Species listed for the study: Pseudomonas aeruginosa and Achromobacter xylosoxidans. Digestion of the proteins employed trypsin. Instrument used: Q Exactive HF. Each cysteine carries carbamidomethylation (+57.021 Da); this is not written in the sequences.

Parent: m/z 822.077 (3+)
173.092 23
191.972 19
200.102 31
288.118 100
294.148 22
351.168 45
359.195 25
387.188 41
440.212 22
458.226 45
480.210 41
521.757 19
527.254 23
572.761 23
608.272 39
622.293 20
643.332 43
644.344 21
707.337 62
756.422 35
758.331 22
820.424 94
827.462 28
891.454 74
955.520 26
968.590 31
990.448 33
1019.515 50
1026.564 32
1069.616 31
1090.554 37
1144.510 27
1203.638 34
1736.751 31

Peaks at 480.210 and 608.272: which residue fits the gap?
They sit 128.062 apart, and that matches glutamine (Q) (residue mass 128.059).

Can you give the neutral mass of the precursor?
Subtract 1.00728 from the m/z and multiply the result by 3: 2463.209 Da.

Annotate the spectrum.
ion	m/z
b2	173.09
AQ internal	200.10
b3	288.12
y2	294.15
y3	351.17
b4	387.19
b5-H2O	440.21
b5	458.23
y4	480.21
y5	608.27
y12-NH3 2+	643.33
y6	707.34
y7-CH4SO	756.42
y7	820.42
y8-CH4SO	827.46
y8	891.45
y9-CH4SO	955.52
b11	990.45
y9	1019.52
y10	1090.55
b13-H2O	1144.51
y11	1203.64

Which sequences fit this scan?
TADVAGDGTTTATVLAQAIVQEGM(ox)K - 99%

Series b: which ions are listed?
b2, b3, b4, b5 and b11.

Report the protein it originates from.
Chaperonin GroEL (groEL, A0A1R1JRB9, Alcaligenes xylosoxydans), residues 81 to 105.